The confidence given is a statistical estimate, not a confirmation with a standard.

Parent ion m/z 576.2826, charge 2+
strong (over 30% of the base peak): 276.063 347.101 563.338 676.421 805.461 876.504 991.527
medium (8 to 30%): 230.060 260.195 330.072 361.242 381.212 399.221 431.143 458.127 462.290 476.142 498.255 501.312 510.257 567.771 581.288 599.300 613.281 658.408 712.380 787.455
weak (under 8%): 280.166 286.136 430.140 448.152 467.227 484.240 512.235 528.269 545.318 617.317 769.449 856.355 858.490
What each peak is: 260.20 -> y2 | 361.24 -> y3 | 462.29 -> y4 | 563.34 -> y5 | 676.42 -> y6 | 805.46 -> y7 | 876.50 -> y8 | 991.53 -> y9 | 276.06 -> b2 | 347.10 -> b3 | 476.14 -> b4 | 658.41 -> y6-H2O | 787.46 -> y7-H2O | 858.49 -> y8-H2O | 458.13 -> b4-H2O | 567.77 -> p-NH3²⁺
Likeliest peptide: C[Carbamidomethyl]DAELTTTIK
P(correct): 0.99
Modifications: carbamidomethylation on C1 | Error: -2.9 ppm | Intensity explained: 71% | Bond coverage: 8 of 9 | Measured neutral mass: 1150.551 Da | Order not shown by the fragments: I9-K10

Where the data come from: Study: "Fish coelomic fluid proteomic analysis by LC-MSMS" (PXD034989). The proteins underwent trypsin digestion. The peptides were measured on timsTOF Pro.